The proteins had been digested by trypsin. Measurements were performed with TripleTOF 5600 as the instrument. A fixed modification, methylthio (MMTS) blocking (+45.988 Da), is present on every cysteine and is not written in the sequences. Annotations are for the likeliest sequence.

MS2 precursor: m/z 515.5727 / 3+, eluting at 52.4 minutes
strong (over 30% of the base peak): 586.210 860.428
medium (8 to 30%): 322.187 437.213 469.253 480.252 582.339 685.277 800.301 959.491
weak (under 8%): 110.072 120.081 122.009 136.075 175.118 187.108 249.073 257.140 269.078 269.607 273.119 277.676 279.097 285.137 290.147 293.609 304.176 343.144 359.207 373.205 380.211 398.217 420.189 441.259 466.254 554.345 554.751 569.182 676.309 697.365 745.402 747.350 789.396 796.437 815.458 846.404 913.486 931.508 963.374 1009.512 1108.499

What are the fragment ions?
175.118 [y1] | 290.147 [y2] | 437.213 [y3] | 586.210 [y4] | 293.609 [y4++] | 685.277 [y5] | 343.144 [y5++] | 800.301 [y6] | 963.374 [y7] | 322.187 [b3] | 469.253 [b4] | 582.339 [b5] | 745.402 [b6] | 373.205 [b6++] | 860.428 [b7] | 959.491 [b8] | 480.252 [b8++] | 1108.499 [b9] | 554.751 [b9++] | 273.119 [y2-NH3] | 420.189 [y3-NH3] | 569.182 [y4-NH3] | 304.176 [b3-H2O] | 441.259 [a4] | 554.345 [a5] | 931.508 [a8] | 249.073 [int. VC] | 257.140 [int. HF-CO] | 279.097 [int. YD] | 285.137 [int. HF] | 398.217 [int. LHF] | 110.072 [imm H] | 120.081 [imm F] | 136.075 [imm Y]

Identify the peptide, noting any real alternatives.
ALHFIYDVCFDR [99%]